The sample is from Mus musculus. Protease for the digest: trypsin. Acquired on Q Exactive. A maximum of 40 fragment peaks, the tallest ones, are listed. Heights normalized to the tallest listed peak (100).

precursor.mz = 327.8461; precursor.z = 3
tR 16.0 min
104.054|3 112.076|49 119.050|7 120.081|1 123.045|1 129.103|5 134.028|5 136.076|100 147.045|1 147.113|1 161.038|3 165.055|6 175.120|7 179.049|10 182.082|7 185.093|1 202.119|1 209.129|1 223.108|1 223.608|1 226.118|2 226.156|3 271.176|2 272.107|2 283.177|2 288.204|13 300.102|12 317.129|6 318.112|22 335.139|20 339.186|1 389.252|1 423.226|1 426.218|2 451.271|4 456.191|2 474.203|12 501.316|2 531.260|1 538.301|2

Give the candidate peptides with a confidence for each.
KPMSSYLR
P(correct): 0.99

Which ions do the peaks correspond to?
104.054 [Imm-M], 136.076 [Imm-Y], 175.120 [y1], 209.129 [b2-NH3], 226.156 [b2], 271.176 [y2-NH3], 288.204 [y2], 339.186 [b3-H2O], 426.218 [b4-H2O], 451.271 [y3], 531.260 [b5], 538.301 [y4]